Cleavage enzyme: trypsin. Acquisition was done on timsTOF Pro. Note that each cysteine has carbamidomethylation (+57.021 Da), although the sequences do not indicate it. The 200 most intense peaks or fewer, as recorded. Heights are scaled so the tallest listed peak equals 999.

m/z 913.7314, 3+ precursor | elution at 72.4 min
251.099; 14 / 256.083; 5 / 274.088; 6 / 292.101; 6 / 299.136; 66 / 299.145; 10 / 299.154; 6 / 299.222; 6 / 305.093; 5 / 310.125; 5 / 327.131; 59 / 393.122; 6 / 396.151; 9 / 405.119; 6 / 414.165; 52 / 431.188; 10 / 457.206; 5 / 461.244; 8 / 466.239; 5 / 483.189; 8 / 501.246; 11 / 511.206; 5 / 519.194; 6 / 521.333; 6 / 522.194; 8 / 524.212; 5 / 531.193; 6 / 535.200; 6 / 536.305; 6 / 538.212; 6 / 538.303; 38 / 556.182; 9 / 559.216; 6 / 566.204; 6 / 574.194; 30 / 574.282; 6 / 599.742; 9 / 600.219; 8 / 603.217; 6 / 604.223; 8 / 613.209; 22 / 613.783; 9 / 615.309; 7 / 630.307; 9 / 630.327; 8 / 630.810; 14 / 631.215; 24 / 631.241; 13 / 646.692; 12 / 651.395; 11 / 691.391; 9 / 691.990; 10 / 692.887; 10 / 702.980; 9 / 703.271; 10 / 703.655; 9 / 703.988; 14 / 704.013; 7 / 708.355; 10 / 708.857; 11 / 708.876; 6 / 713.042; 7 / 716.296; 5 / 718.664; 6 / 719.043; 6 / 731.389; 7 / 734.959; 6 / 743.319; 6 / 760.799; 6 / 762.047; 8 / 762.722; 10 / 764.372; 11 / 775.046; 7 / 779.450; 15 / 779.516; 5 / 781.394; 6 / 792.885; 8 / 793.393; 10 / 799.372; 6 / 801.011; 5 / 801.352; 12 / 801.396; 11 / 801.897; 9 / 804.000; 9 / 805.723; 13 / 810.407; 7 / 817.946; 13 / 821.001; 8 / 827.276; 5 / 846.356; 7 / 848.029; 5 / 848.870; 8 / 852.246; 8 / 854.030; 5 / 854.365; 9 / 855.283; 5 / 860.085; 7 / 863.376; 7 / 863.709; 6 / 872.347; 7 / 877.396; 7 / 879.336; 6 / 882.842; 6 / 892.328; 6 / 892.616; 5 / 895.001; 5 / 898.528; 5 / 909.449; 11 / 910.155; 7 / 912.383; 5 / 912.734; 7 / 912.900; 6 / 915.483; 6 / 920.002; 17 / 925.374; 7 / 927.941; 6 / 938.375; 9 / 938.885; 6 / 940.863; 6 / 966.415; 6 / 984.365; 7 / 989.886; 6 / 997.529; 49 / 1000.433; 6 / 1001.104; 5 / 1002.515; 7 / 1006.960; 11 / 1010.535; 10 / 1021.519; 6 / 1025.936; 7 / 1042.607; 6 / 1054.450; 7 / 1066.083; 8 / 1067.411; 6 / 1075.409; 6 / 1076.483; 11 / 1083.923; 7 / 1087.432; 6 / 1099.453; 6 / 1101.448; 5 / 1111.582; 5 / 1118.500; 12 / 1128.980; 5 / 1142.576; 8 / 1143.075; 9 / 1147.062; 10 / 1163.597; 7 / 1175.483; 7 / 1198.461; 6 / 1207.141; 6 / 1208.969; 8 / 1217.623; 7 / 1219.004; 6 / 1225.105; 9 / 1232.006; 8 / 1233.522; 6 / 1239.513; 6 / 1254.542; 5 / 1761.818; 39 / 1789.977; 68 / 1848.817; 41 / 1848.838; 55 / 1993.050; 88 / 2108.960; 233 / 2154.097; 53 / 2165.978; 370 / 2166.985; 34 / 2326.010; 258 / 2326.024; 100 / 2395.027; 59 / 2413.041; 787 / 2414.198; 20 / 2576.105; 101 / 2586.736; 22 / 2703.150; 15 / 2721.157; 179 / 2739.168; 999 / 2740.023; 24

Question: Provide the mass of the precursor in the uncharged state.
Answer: The expression (m/z − 1.00728) × 3 evaluates to 2738.172 Da.

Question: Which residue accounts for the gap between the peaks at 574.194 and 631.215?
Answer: Gap of 57.021 observed, consistent with residue mass 57.021 for glycine (G).

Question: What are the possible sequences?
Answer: YYSCGPYSCWGVNHNDQIFIMK
Certainty: 99%
Next best: none in contention

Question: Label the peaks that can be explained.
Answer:
2739.17	prec
2413.04	y20
2165.98	y18
2108.96	y17
2576.11	y21
2326.02	y19
299.14	a2
2395.03	y20-H2O
327.13	b2
1848.84	y15
414.17	b3
1761.82	y14
538.30	y4
2166.99	y18 iso1
574.19	b4
631.22	b5
613.21	b5-H2O
779.45	y6
251.10	int YS
708.86	y12 2+ iso1
801.40	y13 2+
708.36	y12 2+
793.39	y13-NH3 2+ iso1
556.18	b4-H2O
396.15	b3-H2O
801.90	y13 2+ iso1
630.31	y10 2+
792.89	y13-NH3 2+
603.22	a5
1101.45	b18 2+

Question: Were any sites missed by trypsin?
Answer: No missed cleavages.

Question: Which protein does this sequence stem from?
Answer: Fish-egg lectin-like (LOC113054150, A0A6P6KSM0, Carassius auratus), residues 145 to 166 (other genes whose proteins hold it: 4).

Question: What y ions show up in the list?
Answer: y4, y6, y10, y12, y13, y14, y15, y17, y18, y19, y20 and y21.